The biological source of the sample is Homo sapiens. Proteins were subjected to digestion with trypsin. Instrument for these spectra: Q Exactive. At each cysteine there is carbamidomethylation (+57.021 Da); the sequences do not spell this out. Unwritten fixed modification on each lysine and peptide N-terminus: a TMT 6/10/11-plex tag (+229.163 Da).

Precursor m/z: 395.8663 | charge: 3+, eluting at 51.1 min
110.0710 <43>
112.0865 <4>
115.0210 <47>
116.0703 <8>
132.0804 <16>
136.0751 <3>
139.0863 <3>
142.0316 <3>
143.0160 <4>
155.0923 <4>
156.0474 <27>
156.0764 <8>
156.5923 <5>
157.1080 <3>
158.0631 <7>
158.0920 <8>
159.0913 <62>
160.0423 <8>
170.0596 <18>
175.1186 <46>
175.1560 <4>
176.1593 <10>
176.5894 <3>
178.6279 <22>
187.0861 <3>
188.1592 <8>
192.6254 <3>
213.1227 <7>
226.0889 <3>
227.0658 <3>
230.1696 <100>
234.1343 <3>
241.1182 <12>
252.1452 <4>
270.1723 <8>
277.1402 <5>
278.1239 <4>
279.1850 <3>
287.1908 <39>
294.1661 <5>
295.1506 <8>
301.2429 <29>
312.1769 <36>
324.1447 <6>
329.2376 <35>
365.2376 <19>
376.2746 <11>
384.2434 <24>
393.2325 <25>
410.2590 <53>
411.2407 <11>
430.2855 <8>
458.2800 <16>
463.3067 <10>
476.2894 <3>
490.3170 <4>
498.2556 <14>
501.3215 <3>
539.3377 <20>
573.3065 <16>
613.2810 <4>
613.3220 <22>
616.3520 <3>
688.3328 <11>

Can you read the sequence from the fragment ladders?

Precursor record: m/z 395.8663 | charge 3+ | neutral mass 1184.577 Da.

y ions: C-terminus first, starting mass water plus a proton (19.018):
y1 175.1186: +156.1008 = R
y2 312.1769: +137.0583 = H
y3 498.2556: +186.0787 = W
y4 613.2810: +115.0254 = D
Beyond the last y ion, up to the whole peptide (MH+): 572.30 = a gap, left open

b ions in order from the N-terminus, measured from a proton (1.007):
b1 329.2376: +328.2303 = V with the terminal +229.16
b2 458.2800: +129.0424 = E
b3 573.3065: +115.0265 = perhaps D
b4 688.3328: +115.0263 = D
Step from the final b ion to the whole peptide (MH+ - H2O): 479.24 = a gap, left open

Combined: VE[gap 115.0265]DWHR. These steps give only the mass of each gap.

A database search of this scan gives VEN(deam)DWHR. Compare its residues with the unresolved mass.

N(deam) weighs 115.027, for the gap of 115.0265.
Whole peptide: calculated 1184.578 Da, measured 1184.577.

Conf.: very strong, 99%
Identified fragments: immonium H (110.0710) | immonium R-NH3 (112.0865) | y2^2 (156.5923) | y1-H2O (157.1080) | y1-NH3 (158.0920) | immonium W (159.0913) | y1 (175.1186) | intact tag (230.1696) | y3-NH3^2 (241.1182) | y2-H2O (294.1661) | y2-NH3 (295.1506) | a1 (301.2429) | y2 (312.1769) | b1 (329.2376) | a2 (430.2855) | b2 (458.2800) | y3 (498.2556) | b3 (573.3065) | y4 (613.2810) | b4 (688.3328)